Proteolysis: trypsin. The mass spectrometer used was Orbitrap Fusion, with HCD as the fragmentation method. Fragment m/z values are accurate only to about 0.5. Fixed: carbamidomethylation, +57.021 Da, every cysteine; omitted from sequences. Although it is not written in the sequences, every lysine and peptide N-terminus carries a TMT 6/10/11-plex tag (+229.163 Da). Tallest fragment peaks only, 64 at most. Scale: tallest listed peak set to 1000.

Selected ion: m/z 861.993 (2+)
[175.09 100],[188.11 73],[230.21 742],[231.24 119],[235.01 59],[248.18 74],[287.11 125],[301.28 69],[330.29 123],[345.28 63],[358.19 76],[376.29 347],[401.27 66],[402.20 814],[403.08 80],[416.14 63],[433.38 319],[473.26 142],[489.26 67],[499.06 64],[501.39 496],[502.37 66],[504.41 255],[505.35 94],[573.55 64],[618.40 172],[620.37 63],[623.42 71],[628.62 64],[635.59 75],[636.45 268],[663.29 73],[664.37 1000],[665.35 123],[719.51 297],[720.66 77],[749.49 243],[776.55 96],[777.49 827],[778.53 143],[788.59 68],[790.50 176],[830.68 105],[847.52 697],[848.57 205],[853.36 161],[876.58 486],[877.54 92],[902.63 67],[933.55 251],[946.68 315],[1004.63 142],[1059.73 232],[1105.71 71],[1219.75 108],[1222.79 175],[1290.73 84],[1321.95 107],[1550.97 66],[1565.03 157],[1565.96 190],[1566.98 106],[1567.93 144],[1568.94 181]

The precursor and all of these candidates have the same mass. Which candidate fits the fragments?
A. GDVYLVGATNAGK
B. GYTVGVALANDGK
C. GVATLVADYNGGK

Selected: A, GDVYLVGATNAGK.

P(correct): 99%
Peaks accounted for: 287.11 is b1 | 358.19 is y1-H2O | 376.29 is y1 | 402.20 is b2 | 403.08 is b2 isotope | 433.38 is y2 | 473.26 is a3 | 501.39 is b3 | 502.37 is b3 isotope | 504.41 is y3 | 505.35 is y3 isotope | 618.40 is y4 | 636.45 is a4 | 664.37 is b4 | 665.35 is b4 isotope | 719.51 is y5 | 720.66 is y5 isotope | 749.49 is a5 | 777.49 is b5 | 778.53 is b5 isotope | 790.50 is y6 | 847.52 is y7 | 848.57 is y7 isotope | 853.36 is p-H2O++ | 876.58 is b6 | 877.54 is b6 isotope | 933.55 is b7 | 946.68 is y8 | 1004.63 is b8 | 1059.73 is y9 | 1105.71 is b9 | 1219.75 is b10 | 1222.79 is y10 | 1290.73 is b11 | 1321.95 is y11